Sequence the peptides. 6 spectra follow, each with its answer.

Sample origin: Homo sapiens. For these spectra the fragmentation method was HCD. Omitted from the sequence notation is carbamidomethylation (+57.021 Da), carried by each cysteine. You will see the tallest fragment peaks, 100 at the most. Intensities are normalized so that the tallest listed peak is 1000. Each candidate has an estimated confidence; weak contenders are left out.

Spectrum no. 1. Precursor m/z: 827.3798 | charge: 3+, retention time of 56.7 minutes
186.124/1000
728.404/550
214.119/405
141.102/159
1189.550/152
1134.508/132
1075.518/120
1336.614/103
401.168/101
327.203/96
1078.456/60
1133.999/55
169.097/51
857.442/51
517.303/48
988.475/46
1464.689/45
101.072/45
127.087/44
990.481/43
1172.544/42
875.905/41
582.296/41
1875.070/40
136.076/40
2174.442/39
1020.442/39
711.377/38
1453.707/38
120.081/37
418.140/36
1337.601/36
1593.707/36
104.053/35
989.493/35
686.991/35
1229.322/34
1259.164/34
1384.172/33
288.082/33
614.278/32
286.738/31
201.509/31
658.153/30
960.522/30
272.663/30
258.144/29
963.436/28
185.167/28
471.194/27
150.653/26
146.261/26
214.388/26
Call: NVIDGDLCEQFNSMEPNKQKN, probability 0.99
Bond coverage: 12 of 20
Protein match: Splicing factor 3B subunit 3 (SF3B3, Q15393)
Residues: 1172-1192
Peak identities:
a2: 186.124
y6: 728.404
b2: 214.119
y10: 1189.550
y19++ isotope: 1134.508
y9: 1075.518
y11: 1336.614
b3: 327.203
y19++: 1133.999
y7: 857.442
y4: 517.303
y8: 988.475
y12: 1464.689
immonium Q: 101.072
y10-NH3: 1172.544
y6-NH3: 711.377
immonium F: 120.081
y13: 1593.707
immonium M: 104.053
DGD internal: 288.082
b6: 614.278

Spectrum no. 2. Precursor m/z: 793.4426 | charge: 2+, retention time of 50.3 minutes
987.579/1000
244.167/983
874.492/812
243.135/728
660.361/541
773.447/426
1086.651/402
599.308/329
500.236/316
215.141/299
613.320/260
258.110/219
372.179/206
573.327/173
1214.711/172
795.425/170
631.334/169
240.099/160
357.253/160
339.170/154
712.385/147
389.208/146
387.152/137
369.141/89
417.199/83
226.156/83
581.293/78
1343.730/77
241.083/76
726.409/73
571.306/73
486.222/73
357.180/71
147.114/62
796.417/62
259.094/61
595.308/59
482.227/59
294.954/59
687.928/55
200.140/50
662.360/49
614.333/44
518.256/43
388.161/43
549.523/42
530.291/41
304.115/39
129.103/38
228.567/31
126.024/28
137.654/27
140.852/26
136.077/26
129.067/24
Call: LEEQVLTISSEIPK, probability 0.99
Bond coverage: 11 of 13
Protein match: RAD50-interacting protein 1 (RINT1, Q6NUQ1)
Residues: 88-101
Peak identities:
y9: 987.579
y2: 244.167
y8: 874.492
b2: 243.135
y6: 660.361
y7: 773.447
y10: 1086.651
b5: 599.308
b4: 500.236
a2: 215.141
EQ internal: 258.110
b3: 372.179
y5: 573.327
y11: 1214.711
b7-H2O: 795.425
EQ-H2O internal: 240.099
y3: 357.253
EQV-H2O internal: 339.170
TISS internal: 389.208
EEQ internal: 387.152
EEQ-H2O internal: 369.141
ISSE internal: 417.199
y2-H2O: 226.156
b5-H2O: 581.293
EE-H2O internal: 241.083
EEQV internal: 486.222
EQV internal: 357.180
y1: 147.114
b7-NH3: 796.417
EE internal: 259.094
b4-H2O: 482.227
SSE internal: 304.115
y1-H2O: 129.103

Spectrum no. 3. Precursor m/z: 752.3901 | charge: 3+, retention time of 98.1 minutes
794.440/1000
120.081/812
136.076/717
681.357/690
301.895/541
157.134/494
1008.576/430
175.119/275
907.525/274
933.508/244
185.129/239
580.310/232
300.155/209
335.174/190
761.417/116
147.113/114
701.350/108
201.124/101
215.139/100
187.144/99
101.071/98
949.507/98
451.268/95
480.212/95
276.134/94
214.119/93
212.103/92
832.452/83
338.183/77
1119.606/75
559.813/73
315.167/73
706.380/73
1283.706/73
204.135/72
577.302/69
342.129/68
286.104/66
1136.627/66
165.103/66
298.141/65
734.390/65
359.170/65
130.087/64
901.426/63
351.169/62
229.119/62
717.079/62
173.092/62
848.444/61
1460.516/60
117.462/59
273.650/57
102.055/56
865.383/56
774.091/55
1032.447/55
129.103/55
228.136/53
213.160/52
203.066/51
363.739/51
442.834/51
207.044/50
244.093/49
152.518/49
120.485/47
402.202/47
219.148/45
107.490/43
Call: ALDSTNVEAAFQTILTEIYR, probability 0.99
Bond coverage: 14 of 19
Protein match: Ras-related protein Rab-11A (RAB11A, P62491)
Residues: 155-174
Peak identities:
y6: 794.440
immonium F: 120.081
immonium Y: 136.076
y5: 681.357
a2: 157.134
y8: 1008.576
y1: 175.119
y7: 907.525
b2: 185.129
y4: 580.310
b3: 300.155
b7: 701.350
LD-CO internal: 201.124
TI internal: 215.139
TI-CO internal: 187.144
immonium Q: 101.071
y3: 451.268
FQ internal: 276.134
NV internal: 214.119
y2: 338.183
y9-NH3: 1119.606
y9-H2O++: 559.813
TNV internal: 315.167
y10: 1283.706
y9: 1136.627
b9: 901.426
LD internal: 229.119
immonium E: 102.055
DS internal: 203.066

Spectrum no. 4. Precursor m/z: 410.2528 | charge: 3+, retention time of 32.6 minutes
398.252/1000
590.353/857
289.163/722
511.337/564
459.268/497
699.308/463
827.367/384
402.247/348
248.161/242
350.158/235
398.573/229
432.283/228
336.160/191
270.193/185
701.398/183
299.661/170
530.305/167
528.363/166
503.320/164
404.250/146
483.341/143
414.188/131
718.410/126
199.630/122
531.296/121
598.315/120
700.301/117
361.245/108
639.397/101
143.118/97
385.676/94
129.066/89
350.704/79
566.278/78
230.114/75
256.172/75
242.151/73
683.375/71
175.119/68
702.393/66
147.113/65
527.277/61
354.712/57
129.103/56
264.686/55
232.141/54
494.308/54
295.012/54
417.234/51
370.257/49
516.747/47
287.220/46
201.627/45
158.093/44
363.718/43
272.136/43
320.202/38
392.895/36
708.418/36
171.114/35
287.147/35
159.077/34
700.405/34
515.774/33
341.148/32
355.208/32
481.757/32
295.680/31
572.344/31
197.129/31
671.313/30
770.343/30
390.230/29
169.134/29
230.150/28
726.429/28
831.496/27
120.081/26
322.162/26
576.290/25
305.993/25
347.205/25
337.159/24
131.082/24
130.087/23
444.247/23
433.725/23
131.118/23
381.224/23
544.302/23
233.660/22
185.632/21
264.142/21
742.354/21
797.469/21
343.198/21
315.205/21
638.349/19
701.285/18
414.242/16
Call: RLQLQSAAITK, probability 0.99
Bond coverage: 9 of 10
Protein match: B box and SPRY domain-containing protein (BSPRY, Q5W0U4)
Residues: 76-86
Peak identities:
b3: 398.252
y6: 590.353
b4: 511.337
y2: 248.161
y4: 432.283
b2: 270.193
y5: 503.320
parent-H2O+++: 404.250
a4: 483.341
y7: 718.410
b3++: 199.630
y3: 361.245
b5: 639.397
y7-H2O++: 350.704
SAA internal: 230.114
b4++: 256.172
LQ internal: 242.151
y1: 147.113
b6-H2O++: 354.712
y1-H2O: 129.103
b4-NH3: 494.308
a3: 370.257
b6++: 363.718
b5++: 320.202
b6-H2O: 708.418
SA internal: 159.077
y7-H2O: 700.405
b6-NH3++: 355.208
y6++: 295.680
y6-H2O: 572.344
b7-H2O++: 390.230
y2-H2O: 230.150
b6: 726.429
y8: 831.496
SA-CO internal: 131.082
y1-NH3: 130.087
b3-NH3: 381.224
b7: 797.469
SAAI internal: 343.198

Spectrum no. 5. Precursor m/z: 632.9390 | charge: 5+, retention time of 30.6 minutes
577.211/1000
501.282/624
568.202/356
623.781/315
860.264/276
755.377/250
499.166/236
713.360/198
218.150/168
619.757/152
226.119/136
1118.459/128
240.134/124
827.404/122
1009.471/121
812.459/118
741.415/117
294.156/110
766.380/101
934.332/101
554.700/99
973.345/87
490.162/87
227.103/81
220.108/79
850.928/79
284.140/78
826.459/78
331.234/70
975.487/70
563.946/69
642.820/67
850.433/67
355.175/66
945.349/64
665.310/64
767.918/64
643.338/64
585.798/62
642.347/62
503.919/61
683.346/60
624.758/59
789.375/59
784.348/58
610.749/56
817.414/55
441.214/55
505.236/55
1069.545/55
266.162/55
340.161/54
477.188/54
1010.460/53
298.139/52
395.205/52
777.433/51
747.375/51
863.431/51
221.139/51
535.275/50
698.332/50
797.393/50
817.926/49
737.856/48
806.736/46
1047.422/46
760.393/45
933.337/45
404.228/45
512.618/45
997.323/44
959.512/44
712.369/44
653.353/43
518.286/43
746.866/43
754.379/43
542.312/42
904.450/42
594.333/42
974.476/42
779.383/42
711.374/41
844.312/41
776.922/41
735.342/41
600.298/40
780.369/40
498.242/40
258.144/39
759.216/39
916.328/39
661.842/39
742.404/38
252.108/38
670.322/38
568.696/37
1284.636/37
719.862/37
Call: LVEKGDVAFVKHQTVPQNTGGKNPDPWAK, probability 0.99
Bond coverage: 14 of 28
Protein match: Serotransferrin (TF, P02787)
Residues: 543-571
Peak identities:
y4: 501.282
y14++: 755.377
y6: 713.360
y2: 218.150
y7: 827.404
b8: 812.459
b7: 741.415
b15++: 826.459
y12++: 642.820
PWA internal: 355.175
b14-H2O++: 767.918
y11++: 585.798
b6: 642.347
y14+++: 503.919
y10: 1069.545
PQN internal: 340.161
y14-NH3++ isotope: 747.375
y10++: 535.275
y13-NH3++: 698.332
y3: 404.228
b9: 959.512
b14+++: 518.286
y14-NH3++: 746.866
b14++: 776.922
y12: 1284.636

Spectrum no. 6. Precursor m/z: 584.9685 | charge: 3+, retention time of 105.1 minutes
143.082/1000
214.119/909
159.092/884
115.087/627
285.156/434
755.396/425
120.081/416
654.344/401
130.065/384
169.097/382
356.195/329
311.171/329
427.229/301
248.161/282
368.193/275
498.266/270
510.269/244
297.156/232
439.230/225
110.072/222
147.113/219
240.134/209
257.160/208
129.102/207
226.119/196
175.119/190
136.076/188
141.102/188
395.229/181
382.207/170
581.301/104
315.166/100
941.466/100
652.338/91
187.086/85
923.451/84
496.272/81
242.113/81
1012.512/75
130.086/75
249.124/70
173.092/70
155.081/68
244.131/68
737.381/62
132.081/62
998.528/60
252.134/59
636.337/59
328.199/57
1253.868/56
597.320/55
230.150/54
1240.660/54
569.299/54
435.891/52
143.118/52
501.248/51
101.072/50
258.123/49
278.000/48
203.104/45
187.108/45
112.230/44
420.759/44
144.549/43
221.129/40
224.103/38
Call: AAAAAAAATAAWTGTTFTK, probability 0.99
Bond coverage: 16 of 18
Protein match: Zinc finger RNA-binding protein (ZFR, Q96KR1)
Residues: 292-310
Peak identities:
b2: 143.082
b3: 214.119
immonium W: 159.092
a2: 115.087
b4: 285.156
y7: 755.396
immonium F: 120.081
y6: 654.344
b5: 356.195
b6: 427.229
y2: 248.161
b7: 498.266
y1: 147.113
a4: 257.160
y1-H2O: 129.102
AAT-H2O internal: 226.119
y3: 395.229
AAAT internal: 315.166
y8: 941.466
b9-H2O: 652.338
y8-H2O: 923.451
y4: 496.272
y9: 1012.512
y1-NH3: 130.086
TF internal: 249.124
AT internal: 173.092
AT-H2O internal: 155.081
AAT internal: 244.131
y7-H2O: 737.381
y6-H2O: 636.337
a5: 328.199
y5: 597.320
y2-H2O: 230.150
b8: 569.299
AW internal: 258.123
TT internal: 203.104
TF-CO internal: 221.129